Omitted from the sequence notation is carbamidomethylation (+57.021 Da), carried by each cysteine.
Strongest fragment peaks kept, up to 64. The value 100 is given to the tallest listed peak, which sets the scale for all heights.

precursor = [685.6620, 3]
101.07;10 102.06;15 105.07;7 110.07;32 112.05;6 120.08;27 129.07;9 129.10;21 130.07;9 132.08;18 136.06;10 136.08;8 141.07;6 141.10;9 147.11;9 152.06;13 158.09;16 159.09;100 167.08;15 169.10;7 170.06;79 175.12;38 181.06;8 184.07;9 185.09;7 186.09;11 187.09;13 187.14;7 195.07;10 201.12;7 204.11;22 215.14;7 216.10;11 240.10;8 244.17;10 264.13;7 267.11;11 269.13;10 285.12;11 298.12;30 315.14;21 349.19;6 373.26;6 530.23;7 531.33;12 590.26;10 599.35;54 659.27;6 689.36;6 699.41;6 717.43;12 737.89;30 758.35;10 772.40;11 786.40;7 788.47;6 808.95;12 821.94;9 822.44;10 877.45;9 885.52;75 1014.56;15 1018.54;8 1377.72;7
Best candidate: WQVS[+79.9663]PPEHEPASVTAIAR, secure
Mods: phosphorylation on S4 | Matched intensity: 50% | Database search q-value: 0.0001 | Protein: Homeobox and C2H2 transcription factor (NCU05257, Q7S886) | Residues: 249-266 | Residues the ladder does not order: W1-Q2, V3-S4, P6-H8, S12-V13, T14-A17
Peak labels: 101.07 Imm-Q | 102.06 Imm-E | 110.07 Imm-H | 141.10 int. PA-CO | 158.09 y(1)-NH3 | 159.09 Imm-W | 169.10 int. PA | 175.12 y(1) | 201.12 int. VT | 267.11 int. EH | 298.12 b(2)-NH3 | 315.14 b(2) | 531.33 y(5) | 590.26 int. PPEHE | 689.36 y(13)++ | 699.41 y(7)-H2O | 717.43 y(7) | 737.89 y(14)++ | 772.40 y(15)-H3PO4++ | 788.47 y(8) | 821.94 y(16)-H3PO4++ | 822.44 y(16)-H3PO4++ isotope | 885.52 y(9) | 1014.56 y(10) | 1377.72 y(13)

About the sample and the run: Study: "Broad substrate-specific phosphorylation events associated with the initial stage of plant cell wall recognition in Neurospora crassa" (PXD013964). Organism of origin: Neurospora crassa. Conditions of this sample: strain: FGSC 2489; genotype: wild type; medium: Vogel's salts, pre-grown on 2% sucrose; treatment: cellobiose; dose: 0.5%; time: 2 minute; extract: IMAC phosphopeptide enrichment. Proteins were cut into peptides with trypsin. The instrument used was Q Exactive.